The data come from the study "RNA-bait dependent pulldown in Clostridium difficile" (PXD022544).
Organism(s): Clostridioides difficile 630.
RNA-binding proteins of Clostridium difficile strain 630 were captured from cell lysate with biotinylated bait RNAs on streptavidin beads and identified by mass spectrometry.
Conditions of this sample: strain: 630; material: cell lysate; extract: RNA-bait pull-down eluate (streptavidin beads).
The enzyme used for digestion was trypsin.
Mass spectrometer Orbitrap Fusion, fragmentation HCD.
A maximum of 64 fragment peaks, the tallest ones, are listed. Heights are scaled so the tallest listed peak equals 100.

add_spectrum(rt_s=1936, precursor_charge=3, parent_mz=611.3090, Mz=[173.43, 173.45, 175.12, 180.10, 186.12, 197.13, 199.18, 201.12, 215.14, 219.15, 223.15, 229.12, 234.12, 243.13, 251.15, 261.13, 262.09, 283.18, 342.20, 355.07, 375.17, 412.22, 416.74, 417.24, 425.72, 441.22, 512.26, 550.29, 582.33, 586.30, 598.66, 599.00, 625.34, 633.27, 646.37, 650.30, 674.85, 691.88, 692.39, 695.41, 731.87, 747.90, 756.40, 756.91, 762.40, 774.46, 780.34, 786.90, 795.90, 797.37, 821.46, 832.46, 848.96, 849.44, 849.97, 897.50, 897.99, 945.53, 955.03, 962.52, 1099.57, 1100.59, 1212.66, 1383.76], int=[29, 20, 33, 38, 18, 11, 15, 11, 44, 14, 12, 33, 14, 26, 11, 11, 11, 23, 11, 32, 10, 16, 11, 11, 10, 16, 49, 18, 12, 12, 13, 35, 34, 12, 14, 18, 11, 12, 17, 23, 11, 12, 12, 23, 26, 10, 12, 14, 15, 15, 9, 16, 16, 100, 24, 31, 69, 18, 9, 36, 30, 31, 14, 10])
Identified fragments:
mz,ion
175.12,y1 +R
646.37,y5
774.46,y6 +K
Sequence: DDLLLDDEEKTALWR
Reliability: 0.60
Neutral mass: 1830.905 Da
Probably mixed in: IM[Oxidation]NFGAFVEILPGKEGLLHISHIAHER (5+, m/z 609.73): b2 261.13, b3 375.17, y3 441.22, y4 512.26, y5 625.34, b6 650.30, y6 762.40, y7 849.44, y8 962.52, y9 1099.57, y10 1212.66